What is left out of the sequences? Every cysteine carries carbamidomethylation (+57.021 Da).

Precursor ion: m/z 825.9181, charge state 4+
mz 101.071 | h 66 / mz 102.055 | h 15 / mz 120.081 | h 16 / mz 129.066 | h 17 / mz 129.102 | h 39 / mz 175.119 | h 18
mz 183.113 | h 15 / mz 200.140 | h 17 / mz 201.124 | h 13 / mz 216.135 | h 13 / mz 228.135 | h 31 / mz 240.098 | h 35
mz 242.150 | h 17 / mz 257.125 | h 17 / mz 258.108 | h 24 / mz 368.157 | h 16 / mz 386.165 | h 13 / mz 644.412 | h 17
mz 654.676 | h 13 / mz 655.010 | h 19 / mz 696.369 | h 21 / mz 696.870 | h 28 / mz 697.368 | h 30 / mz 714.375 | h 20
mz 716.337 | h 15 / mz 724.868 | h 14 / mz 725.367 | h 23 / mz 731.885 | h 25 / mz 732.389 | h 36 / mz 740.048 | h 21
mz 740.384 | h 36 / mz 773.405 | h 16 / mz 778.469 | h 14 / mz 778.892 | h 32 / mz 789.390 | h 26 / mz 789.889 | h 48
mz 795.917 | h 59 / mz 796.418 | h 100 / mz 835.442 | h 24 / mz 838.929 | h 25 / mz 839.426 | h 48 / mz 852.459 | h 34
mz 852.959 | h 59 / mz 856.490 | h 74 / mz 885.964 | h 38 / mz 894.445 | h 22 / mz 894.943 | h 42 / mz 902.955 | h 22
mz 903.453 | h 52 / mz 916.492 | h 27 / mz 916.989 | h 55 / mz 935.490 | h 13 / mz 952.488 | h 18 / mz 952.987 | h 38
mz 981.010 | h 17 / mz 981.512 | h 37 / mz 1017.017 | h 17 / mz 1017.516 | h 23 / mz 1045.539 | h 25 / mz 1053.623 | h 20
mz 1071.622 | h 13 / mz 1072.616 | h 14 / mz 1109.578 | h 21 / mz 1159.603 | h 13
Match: LSQTSNVDKEEEAVTIEMNEPVHLTFALR - highly likely
PTMs: none; Chemical formula: C142H230N38O50S; Calculated monoisotopic mass: 3299.6344 Da; Precursor mass error: +2.7 ppm; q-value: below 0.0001; Protein: Proliferating cell nuclear antigen (Pcna, P17918); Position in protein: 182-210; Taxon: Mus musculus; Measured neutral mass: 3299.643 Da; Residues whose order the peaks leave open: L1-S2, Q3-A13, M18-E20, P21-L28
Matched peaks: 175.119 -> y1; 1053.623 -> y9; 714.375 -> y12 2+; 778.892 -> y13 2+; 835.442 -> y14 2+; 885.964 -> y15 2+; 935.490 -> y16 2+; 201.124 -> b2; 716.337 -> b13 2+; 183.113 -> b2-H2O; 101.071 -> imm. Q; 102.055 -> imm. E; 120.081 -> imm. F

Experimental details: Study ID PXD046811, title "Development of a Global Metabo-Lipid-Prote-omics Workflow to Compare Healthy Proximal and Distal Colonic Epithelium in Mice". The analysed material came from Mus musculus. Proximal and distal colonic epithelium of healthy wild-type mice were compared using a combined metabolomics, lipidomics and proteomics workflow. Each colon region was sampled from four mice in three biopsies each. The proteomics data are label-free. Recorded for this sample: genotype: wild type; health: healthy. The protease here was trypsin. Acquired on Q Exactive HF-X with HCD.